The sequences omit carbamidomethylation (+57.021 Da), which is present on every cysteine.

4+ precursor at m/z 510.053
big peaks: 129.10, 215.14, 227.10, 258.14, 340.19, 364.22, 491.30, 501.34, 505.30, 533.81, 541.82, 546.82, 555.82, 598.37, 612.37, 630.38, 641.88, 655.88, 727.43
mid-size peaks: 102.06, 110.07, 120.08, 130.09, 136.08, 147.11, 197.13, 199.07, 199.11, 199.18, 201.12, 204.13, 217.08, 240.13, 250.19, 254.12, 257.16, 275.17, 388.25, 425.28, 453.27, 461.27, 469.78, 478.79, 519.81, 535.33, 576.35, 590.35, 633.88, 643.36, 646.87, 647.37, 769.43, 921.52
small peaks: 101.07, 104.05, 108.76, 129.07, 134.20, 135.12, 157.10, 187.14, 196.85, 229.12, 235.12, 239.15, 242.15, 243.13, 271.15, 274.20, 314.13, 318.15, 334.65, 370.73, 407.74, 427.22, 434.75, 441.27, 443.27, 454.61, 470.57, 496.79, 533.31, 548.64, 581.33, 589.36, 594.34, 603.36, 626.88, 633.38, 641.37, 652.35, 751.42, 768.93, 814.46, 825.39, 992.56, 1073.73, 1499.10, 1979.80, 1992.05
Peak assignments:
147.11  y1 +K
275.17  y2 +Q
388.25  y3 +I
501.34  y4 +L
630.38  y5 +E
727.43  y6 +P
364.22  y6++
814.46  y7 +S
407.74  y7++
271.15  b2 +NR
441.27  b7++
469.78  b8++ +G
505.30  b9++ +A
555.82  b10++ +T
612.37  b11++ +L
655.88  b12++ +S
768.93  b14++ +PE
129.10  y1-H2O
130.09  y1-NH3
257.16  y2-H2O
258.14  y2-NH3
254.12  b2-NH3
652.35  b5-NH3
751.42  b6-NH3
921.52  b8-NH3
461.27  b8-NH3++
992.56  b9-NH3
496.79  b9-NH3++
546.82  b10-H2O++
603.36  b11-H2O++
646.87  b12-H2O++
129.07  internal-GA
187.14  internal-TL-CO
197.13  internal-TL-H2O
199.11  internal-PE-CO
201.12  internal-LS
215.14  internal-TL
227.10  internal-PE
242.15  internal-IQ
243.13  internal-IE
314.13  internal-SPE
340.19  internal-PEL
427.22  internal-LSPE
453.27  internal-PELI
581.33  internal-PELIQ
101.07  immonium Q
102.06  immonium E
647.37  b12-H2O++ iso1
Sequence: NRIERVLGATLSPELIQK - secure
Elemental formula: C89H157N27O27 | Calculated mass: 2036.1742 Da | Intensity explained: 65% | Backbone bonds with an ion: 12 of 17 | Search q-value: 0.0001 | Taxon: Mus musculus | Order not fixed by the main ion series: N1-R2, I3-L7

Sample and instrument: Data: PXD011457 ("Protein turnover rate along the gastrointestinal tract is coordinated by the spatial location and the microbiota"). organism=Mus musculus. Enzyme: trypsin. For these spectra the fragmentation method was HCD.